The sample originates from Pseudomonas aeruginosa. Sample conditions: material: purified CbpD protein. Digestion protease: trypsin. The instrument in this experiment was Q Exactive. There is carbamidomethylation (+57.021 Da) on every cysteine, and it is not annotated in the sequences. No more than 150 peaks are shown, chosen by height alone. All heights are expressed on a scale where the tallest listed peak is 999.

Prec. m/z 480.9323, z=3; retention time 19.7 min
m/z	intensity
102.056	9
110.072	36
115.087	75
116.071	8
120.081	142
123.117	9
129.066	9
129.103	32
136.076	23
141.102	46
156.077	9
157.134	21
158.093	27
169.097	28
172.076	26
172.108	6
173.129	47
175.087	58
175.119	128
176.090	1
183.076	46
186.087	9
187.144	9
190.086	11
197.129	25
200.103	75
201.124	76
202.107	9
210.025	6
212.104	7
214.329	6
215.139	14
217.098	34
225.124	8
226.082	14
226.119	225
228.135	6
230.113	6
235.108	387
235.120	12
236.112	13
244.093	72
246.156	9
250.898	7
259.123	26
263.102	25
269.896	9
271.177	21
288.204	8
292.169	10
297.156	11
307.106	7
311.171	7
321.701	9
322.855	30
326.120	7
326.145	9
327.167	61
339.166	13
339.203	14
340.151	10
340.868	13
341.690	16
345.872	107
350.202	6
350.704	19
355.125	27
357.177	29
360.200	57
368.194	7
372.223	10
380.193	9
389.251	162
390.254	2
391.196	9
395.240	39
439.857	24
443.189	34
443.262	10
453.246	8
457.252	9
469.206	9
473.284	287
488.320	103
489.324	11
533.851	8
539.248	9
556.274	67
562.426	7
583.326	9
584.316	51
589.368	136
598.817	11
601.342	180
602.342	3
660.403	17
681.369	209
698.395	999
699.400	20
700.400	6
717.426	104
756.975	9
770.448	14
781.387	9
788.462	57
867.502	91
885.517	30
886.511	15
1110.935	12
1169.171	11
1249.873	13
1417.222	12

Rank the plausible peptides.
* AQQDLPAGATVTLR - 0.99

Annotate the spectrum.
{"226.12": "int(PAG)", "389.25": "y3+", "589.37": "y5+", "175.12": "y1+", "717.43": "y7+", "488.32": "y4+", "867.50": "y9-H2O+", "200.10": "b2+", "556.27": "b5+", "788.46": "y8+", "183.08": "b2-NH3+", "443.19": "b4+", "885.52": "y9+", "357.18": "int(QDL)", "158.09": "y1-NH3+", "271.18": "y2-NH3+", "350.70": "y7-NH3++", "660.40": "y6+", "339.20": "int(LPAG)", "770.45": "y8-H2O+", "297.16": "int(PAGA)", "489.32": "y4+ isotope", "443.26": "y9++", "372.22": "y3-NH3+", "539.25": "b5-NH3+", "781.39": "b8+", "457.25": "y13+++", "321.70": "y6-H2O++", "288.20": "y2+", "212.10": "int(GAT-H2O)", "230.11": "int(GAT)", "172.11": "a2+", "390.25": "y3+ isotope"}